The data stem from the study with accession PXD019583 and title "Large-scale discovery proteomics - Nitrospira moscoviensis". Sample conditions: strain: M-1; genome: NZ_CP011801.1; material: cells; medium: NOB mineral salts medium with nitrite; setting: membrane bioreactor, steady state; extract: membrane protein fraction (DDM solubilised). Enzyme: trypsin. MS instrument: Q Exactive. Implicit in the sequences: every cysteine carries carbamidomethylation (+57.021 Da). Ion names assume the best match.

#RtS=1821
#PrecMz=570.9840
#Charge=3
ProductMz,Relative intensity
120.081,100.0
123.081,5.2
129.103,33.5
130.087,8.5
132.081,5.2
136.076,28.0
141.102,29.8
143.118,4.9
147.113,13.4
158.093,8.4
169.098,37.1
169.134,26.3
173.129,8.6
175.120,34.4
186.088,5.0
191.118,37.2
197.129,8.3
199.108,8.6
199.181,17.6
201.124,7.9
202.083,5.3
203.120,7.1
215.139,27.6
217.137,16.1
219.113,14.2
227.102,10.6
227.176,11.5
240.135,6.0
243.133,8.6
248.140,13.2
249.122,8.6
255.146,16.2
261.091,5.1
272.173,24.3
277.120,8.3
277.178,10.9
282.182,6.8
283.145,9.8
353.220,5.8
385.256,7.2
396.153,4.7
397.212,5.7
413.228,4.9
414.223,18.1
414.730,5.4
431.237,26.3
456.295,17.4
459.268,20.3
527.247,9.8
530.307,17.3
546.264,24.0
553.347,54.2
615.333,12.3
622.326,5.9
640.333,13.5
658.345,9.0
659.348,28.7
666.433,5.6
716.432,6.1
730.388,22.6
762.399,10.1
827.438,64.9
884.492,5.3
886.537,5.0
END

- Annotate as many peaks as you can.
  175.120 = y1, 431.237 = y4, 546.264 = y5, 659.348 = y6, 730.388 = y7, 827.438 = y8, 414.223 = y8++, 227.176 = b2, 658.345 = b7, 158.093 = y1-NH3, 413.228 = y4-H2O, 640.333 = b7-H2O, 199.181 = a2, 282.182 = int. IPA, 397.212 = int. PAID

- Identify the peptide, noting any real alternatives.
  LLEGTSGIIPAIDQAGR (99%)

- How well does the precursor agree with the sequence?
  Compared with the calculated m/z (570.9843), the error amounts to -0.6 ppm.

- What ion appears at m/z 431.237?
  Ion: y4. m/z: 431.237. Corresponds to the last 4 residues (QAGR), charge 1+.

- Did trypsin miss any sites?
  Count: 0.

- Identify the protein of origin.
  Transporter (NITMOv2_1616, A0A0K2GAS0), residues 63 to 79.